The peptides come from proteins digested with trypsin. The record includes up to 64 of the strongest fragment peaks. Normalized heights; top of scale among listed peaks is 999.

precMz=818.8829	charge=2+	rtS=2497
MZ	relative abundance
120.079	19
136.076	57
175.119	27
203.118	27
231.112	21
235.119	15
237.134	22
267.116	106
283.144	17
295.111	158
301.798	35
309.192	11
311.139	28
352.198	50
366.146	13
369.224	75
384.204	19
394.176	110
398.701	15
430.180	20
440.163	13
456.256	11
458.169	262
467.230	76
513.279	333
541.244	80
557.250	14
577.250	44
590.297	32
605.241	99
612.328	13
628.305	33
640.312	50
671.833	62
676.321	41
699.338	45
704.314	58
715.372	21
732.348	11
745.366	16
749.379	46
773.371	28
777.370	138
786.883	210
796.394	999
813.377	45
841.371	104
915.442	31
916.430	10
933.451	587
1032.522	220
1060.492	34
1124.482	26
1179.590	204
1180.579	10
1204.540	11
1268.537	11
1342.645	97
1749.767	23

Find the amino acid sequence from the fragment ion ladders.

Precursor (2+) at m/z 818.8829: neutral mass 1635.751 Da.

Series: y; read from: C-terminus; start: water plus a proton (19.018):
y1 175.119: +156.101 = R
y3 369.224: +194.105 = possibly P + P
y4 456.256: +87.032 = S
y5 513.279: +57.023 = G
y6 628.305: +115.026 = D
y7 699.338: +71.033 = A
y8 796.394: +97.056 = P
y9 933.451: +137.057 = H
y10 1032.522: +99.071 = V
y11 1179.590: +147.068 = F
y12 1342.645: +163.055 = Y
Subtracting the last y ion from MH+: 294.11 = a mass that would fit F + M(+15.99), or M + Y

With a proton (1.007) as the starting point, the b ladder from the N-terminus reads:
b2 295.111: +294.104 = a mass that would fit F + M(+15.99), or M + Y
b3 458.169: +163.058 = Y
b4 605.241: +147.072 = F
b5 704.314: +99.073 = V
b6 841.371: +137.057 = H
b(n) 1124.482: +283.111 = an open gap
b(n) 1268.537: +144.055 = a mass that would fit G + S
Taking water and the last b ion from MH+ leaves 350.21 = an open gap

These steps get as far as <gap 294.104>YFVHPADGS<gap 194.105>R, leaving the gaps open.

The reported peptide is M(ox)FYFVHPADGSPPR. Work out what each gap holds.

- M(ox)F: calculated 294.104, observed 294.104
- PP: calculated 194.106, observed 194.105
The peptide's calculated mass is 1635.750 Da.

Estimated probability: 99%
Ion assignments:
ion	m/z
y1	175.12
y3	369.22
y4	456.26
y5	513.28
y6	628.31
y7	699.34
y8	796.39
y8++	398.70
y9	933.45
y9++	467.23
y10	1032.52
y11	1179.59
y11++	590.30
y12	1342.65
y12++	671.83
y13++	745.37
b2	295.11
b3	458.17
b4	605.24
b5	704.31
b6	841.37
b9	1124.48
b11	1268.54
y3-NH3	352.20
y9-H2O	915.44
y9-NH3	916.43
b2-CH4SO	231.11
b3-CH4SO	394.18
b3-H2O	440.16
b4-CH4SO	541.24
b5-CH4SO	640.31
b6-CH4SO	777.37
b9-CH4SO	1060.49
b11-CH4SO	1204.54
a2	267.12
a3	430.18
a4	577.25
a6	813.38
precursor-CH4SO++	786.88
int HP	235.12
int VH	237.13
int FY-CO	283.14
int FY	311.14
int FVH	384.20
F immonium	120.08
Y immonium	136.08